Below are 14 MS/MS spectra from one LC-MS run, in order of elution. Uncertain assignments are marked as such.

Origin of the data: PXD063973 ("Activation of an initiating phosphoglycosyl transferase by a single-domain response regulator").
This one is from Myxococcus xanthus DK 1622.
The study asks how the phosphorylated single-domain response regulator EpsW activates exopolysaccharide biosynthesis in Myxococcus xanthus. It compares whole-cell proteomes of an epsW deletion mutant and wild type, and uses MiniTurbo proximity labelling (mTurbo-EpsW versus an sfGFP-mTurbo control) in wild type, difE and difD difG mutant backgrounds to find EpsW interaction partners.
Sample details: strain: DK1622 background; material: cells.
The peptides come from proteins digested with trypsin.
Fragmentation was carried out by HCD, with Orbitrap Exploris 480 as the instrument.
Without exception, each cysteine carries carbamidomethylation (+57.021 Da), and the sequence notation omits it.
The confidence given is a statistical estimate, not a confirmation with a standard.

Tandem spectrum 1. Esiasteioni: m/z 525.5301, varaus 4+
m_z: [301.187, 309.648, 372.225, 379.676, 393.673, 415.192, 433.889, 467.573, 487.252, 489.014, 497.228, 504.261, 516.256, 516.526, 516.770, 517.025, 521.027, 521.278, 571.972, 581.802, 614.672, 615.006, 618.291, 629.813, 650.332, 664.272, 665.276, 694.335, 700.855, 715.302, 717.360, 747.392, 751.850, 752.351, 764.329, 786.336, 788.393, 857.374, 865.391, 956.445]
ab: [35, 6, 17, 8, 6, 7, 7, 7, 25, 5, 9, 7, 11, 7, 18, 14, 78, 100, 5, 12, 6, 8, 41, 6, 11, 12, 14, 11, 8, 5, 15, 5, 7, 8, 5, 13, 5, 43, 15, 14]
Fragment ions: 747.392 (y6) | 581.802 (y11++) | 650.332 (y12++) | 433.889 (y12+++) | 700.855 (y13++) | 467.573 (y13+++) | 571.972 (y16+++) | 614.672 (y17+++) | 521.027 (precursor-H2O++++) | 521.278 (precursor-NH3++++) | 615.006 (y17+++ M+1)
Interpretation: EQKVTITHSSGLAKDEVEK
Conf.: strong, 90%
Modified residues: none; Precursor mass error: +0.3 ppm; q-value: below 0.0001
Likely interfering peptide: ADEQRDAAVMDAPGK [z=3] - 301.187 (y3) | 372.225 (y4) | 487.252 (y5) | 618.291 (y6) | 715.302 (b6) | 717.360 (y7) | 786.336 (b7) | 788.393 (y8) | 857.374 (b8) | 956.445 (b9)

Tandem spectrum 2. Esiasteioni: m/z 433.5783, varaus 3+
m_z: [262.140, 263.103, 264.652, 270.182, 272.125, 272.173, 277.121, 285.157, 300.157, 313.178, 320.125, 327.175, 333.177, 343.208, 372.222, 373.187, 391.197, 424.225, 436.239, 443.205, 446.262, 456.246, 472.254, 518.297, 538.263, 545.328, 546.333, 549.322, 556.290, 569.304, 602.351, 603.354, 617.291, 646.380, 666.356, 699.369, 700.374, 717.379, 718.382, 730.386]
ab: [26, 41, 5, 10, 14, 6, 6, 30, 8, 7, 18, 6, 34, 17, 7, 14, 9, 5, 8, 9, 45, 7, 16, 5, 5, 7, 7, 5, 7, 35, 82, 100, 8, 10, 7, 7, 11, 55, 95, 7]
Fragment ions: 436.239 (y4) | 549.322 (y5) | 646.380 (y6) | 372.222 (y7++) | 443.205 (b4) | 556.290 (b5) | 327.175 (b6++)
Interpretation: AYHAIPPLTTSK
Conf.: strong, 90%
Modified residues: none; Precursor mass error: +7.7 ppm; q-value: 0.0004
Likely interfering peptide: LKFEPDPEAPR [z=3] - 272.173 (y2) | 343.208 (y3) | 472.254 (y4) | 518.297 (b4) | 569.304 (y5)

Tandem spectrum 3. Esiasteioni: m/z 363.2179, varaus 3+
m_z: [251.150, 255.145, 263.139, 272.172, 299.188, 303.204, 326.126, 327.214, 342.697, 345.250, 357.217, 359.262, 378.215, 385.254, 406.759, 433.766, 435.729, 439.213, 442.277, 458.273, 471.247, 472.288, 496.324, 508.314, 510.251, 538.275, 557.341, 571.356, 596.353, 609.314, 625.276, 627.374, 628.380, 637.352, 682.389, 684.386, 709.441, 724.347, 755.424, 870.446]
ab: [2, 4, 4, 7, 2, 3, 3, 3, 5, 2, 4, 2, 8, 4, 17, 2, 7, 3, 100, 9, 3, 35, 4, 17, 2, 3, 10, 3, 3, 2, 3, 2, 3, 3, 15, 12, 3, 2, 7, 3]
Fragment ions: 557.341 (y5) | 406.759 (y7++) | 442.277 (y8++) | 433.766 (y8-NH3++) | 357.217 (precursor-H2O+++) | 327.214 (internal AVR)
Interpretation: GFAVRPTALR
Conf.: strong, 90%
Modified residues: none; Precursor mass error: +1.9 ppm; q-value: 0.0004
Likely interfering peptide: FADAGMHLVK [z=3] - 359.262 (y3) | 496.324 (y4) | 684.386 (y6) | 755.424 (y7) | 870.446 (y8)

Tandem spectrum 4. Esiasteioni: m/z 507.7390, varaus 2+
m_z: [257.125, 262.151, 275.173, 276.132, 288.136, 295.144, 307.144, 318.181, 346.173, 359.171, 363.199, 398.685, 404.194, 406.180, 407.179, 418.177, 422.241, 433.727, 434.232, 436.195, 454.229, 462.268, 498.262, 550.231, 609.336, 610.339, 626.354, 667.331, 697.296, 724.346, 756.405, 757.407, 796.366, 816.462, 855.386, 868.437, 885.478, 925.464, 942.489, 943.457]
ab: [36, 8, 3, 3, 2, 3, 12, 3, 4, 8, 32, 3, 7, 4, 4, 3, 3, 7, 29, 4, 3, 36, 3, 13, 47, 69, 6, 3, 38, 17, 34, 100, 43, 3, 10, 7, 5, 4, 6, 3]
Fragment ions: 307.144 (y2) | 550.231 (y4) | 697.296 (y5) | 796.366 (y6) | 398.685 (y6++) | 318.181 (b3) | 418.177 (y3-H2O)
Interpretation: AFVFNECK
Conf.: very strong, 98%
Modified residues: only the fixed ones; Precursor mass error: -0.6 ppm; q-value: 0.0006
Likely interfering peptide: AGQFFVTSR [z=2] - 257.125 (b3) | 262.151 (y2) | 363.199 (y3) | 404.194 (b4) | 462.268 (y4) | 609.336 (y5) | 756.405 (y6)

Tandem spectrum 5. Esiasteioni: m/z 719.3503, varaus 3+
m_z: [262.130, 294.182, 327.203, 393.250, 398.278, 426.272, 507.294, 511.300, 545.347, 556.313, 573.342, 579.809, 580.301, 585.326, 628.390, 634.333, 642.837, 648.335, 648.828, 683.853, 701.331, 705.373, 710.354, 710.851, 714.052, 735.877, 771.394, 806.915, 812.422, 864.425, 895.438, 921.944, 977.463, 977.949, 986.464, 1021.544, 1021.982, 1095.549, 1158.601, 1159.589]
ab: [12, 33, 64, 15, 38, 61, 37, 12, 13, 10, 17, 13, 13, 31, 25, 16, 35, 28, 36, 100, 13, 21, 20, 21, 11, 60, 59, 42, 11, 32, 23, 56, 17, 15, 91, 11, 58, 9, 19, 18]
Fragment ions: 628.390 (y5) | 585.326 (y10++) | 642.837 (y11++) | 735.877 (y12++) | 771.394 (y13++) | 806.915 (y14++) | 864.425 (y15++) | 921.944 (y16++) | 986.464 (y17++) | 1021.982 (y18++) | 977.463 (y17-H2O++) | 977.949 (y17-NH3++)
Interpretation: LAEDDAAWDQQGLDTRPVR
Conf.: very strong, 99%
Modified residues: none; Precursor mass error: -0.2 ppm; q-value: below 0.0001

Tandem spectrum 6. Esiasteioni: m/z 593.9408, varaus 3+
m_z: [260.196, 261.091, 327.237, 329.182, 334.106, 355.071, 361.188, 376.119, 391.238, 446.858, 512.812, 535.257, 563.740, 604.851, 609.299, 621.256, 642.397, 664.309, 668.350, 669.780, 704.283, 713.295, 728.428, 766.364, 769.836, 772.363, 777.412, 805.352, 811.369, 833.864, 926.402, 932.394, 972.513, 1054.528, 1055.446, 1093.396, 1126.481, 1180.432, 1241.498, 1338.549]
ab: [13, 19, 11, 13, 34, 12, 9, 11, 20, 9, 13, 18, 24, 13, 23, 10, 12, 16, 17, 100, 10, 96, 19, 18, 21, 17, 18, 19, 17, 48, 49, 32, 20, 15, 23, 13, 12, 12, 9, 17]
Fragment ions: 361.188 (y3) | 609.299 (y5) | 772.363 (y6) | 932.394 (y7) | 1126.481 (y9) | 563.740 (y9++) | 1241.498 (y10) | 621.256 (y10++) | 1338.549 (y11) | 669.780 (y11++) | 713.295 (y12++) | 769.836 (y13++) | 805.352 (y14++) | 833.864 (y15++) | 704.283 (y12-H2O++) | 329.182 (internal GALS)
Interpretation: LGALSPDGHCYTFDAR
Conf.: very strong, 99%
Modified residues: only the fixed ones; Precursor mass error: -2.3 ppm; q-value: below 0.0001
Likely interfering peptide: MEDFESSWR [z=2] - 261.091 (b2) | 376.119 (b3) | 664.309 (y5) | 811.369 (y6) | 926.402 (y7) | 1055.446 (y8)

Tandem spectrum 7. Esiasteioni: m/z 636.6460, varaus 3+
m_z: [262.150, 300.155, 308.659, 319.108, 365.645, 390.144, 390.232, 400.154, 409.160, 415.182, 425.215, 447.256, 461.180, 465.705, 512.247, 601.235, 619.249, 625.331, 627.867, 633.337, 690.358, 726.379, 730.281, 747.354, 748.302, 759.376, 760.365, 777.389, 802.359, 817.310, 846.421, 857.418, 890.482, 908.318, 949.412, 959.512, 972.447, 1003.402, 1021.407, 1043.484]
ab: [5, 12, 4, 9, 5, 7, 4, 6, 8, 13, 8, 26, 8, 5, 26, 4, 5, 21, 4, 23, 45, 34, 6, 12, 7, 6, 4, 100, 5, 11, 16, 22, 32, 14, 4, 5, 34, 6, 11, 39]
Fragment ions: 747.354 (y6) | 846.421 (y7) | 959.512 (y8) | 802.359 (b8)
Interpretation: VTDVGDTNFLVDEQVEK
Conf.: strong, 90%
Modified residues: none; Precursor mass error: +0.1 ppm; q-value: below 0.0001

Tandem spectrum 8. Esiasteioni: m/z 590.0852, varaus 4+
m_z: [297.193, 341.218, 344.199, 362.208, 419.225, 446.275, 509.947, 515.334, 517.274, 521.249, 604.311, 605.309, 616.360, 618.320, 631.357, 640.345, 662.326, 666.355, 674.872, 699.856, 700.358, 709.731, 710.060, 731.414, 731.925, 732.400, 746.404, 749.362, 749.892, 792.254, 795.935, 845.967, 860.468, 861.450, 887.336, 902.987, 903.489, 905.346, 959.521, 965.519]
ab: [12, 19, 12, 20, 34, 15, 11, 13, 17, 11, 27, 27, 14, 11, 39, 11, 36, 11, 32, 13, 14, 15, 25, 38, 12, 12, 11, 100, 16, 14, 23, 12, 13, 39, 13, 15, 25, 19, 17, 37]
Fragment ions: 731.414 (y7) | 965.519 (y9) | 631.357 (y12++) | 674.872 (y13++) | 795.935 (y15++) | 902.987 (y17++) | 959.521 (y18++) | 341.218 (b3) | 666.355 (y13-NH3++) | 297.193 (internal PAK) | 903.489 (y17++ M+1)
Interpretation: LVQVLDVELSPAKPHASLVDAR
Conf.: strong, 90%
Modified residues: none; Precursor mass error: +0.1 ppm; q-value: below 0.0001

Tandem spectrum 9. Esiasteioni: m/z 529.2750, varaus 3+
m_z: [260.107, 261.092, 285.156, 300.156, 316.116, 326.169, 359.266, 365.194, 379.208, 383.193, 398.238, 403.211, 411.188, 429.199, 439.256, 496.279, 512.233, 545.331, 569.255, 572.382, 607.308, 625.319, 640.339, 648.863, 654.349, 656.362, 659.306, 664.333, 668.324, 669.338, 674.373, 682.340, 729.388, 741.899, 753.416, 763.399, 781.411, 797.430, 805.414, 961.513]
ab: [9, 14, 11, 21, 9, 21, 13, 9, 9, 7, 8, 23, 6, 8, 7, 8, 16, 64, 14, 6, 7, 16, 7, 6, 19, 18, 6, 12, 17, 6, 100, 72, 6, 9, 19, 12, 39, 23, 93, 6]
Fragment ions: 359.266 (y3) | 545.331 (y5) | 674.373 (y6) | 805.414 (y7) | 403.211 (y7++) | 961.513 (y9) | 326.169 (b3) | 439.256 (b4) | 496.279 (b5) | 625.319 (b6) | 682.340 (b7) | 781.411 (b8) | 656.362 (y6-H2O) | 607.308 (b6-H2O) | 664.333 (b7-H2O) | 763.399 (b8-H2O) | 654.349 (a7) | 753.416 (a8) | 261.092 (internal ME) | 300.156 (internal LGE) | 316.116 (internal EGE) | 383.193 (internal PDLG) | 429.199 (internal EGEL) | 512.233 (internal PDLGE) | 569.255 (internal PDLGEG)
Interpretation: LPDLGEGVMEGELVK
Conf.: very strong, 98%
Modified residues: none; Precursor mass error: -2.4 ppm; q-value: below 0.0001

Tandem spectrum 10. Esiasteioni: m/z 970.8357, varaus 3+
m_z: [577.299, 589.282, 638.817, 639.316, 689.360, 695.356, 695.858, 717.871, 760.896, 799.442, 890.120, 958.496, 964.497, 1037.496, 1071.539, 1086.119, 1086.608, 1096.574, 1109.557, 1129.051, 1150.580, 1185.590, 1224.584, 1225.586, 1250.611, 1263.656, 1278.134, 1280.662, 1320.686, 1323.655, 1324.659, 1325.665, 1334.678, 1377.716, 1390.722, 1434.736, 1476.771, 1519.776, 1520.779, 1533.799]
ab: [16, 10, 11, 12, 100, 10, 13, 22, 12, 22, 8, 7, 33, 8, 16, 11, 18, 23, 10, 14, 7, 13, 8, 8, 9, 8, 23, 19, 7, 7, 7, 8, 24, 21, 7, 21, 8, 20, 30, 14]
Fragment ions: 799.442 (y8) | 1096.574 (y11) | 1280.662 (y13) | 1377.716 (y14) | 689.360 (y14++) | 1434.736 (y15) | 717.871 (y15++) | 1250.611 (b13) | 1476.771 (b15) | 1533.799 (b16) | 1109.557 (y22-H2O++) | 577.299 (internal PPPVAD)
Interpretation: AAAPPPVADPFSELLGPPSPAEPSAANALR
Conf.: weak, 60%

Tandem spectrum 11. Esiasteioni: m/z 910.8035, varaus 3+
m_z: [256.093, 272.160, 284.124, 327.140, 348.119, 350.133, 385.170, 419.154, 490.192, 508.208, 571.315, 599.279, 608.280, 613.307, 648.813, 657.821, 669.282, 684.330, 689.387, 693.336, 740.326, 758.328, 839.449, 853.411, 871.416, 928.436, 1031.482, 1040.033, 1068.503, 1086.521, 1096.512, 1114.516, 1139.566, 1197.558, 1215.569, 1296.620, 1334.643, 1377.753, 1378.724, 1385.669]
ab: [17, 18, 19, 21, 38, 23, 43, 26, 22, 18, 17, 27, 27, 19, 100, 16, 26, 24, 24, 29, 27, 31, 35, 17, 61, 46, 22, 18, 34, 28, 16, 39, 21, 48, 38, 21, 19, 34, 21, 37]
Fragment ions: 613.307 (y7) | 1377.753 (y15) | 689.387 (y15++) | 1040.033 (y22++) | 839.449 (y26+++)
Interpretation: DVPVLQGLDMDVAPGEVVALVGHSGAGK
Conf.: weak, 60%

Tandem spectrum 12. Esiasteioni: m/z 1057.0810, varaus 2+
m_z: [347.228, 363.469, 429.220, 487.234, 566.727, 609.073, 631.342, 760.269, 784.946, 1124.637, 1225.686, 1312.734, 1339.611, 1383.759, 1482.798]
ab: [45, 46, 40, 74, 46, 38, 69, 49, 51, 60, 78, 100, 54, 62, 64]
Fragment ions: 347.228 (y3) | 1124.637 (y12) | 1225.686 (y13) | 1312.734 (y14) | 1383.759 (y15) | 1482.798 (y16) | 631.342 (b6)
Interpretation: VDIFGVVASTGGPPALADVLSK
Conf.: strong, 90%
Modified residues: none; Precursor mass error: +0.4 ppm; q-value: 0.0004

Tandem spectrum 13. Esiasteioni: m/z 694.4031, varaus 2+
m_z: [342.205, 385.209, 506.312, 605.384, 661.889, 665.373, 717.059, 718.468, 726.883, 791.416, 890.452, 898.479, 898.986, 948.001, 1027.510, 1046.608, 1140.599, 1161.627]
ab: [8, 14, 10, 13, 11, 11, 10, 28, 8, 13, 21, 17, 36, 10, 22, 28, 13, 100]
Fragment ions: 506.312 (y4) | 605.384 (y5) | 718.468 (y6) | 1046.608 (y10) | 1161.627 (y11) | 342.205 (b3) | 385.209 (internal GDVL)
Interpretation: LIDGGDVLVALFR
Conf.: strong, 90%
Modified residues: none; Precursor mass error: +3.3 ppm; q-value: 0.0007

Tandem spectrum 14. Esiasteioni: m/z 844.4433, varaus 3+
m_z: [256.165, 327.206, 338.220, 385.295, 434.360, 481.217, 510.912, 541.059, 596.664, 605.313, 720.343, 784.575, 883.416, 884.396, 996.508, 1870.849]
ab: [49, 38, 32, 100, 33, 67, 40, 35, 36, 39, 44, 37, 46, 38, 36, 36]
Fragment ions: 720.343 (y7) | 883.416 (y8) | 996.508 (y9) | 256.165 (b3) | 327.206 (b4)
Interpretation: AALAPVLDVAVMQANALYLSNDSGK
Conf.: weak, 60%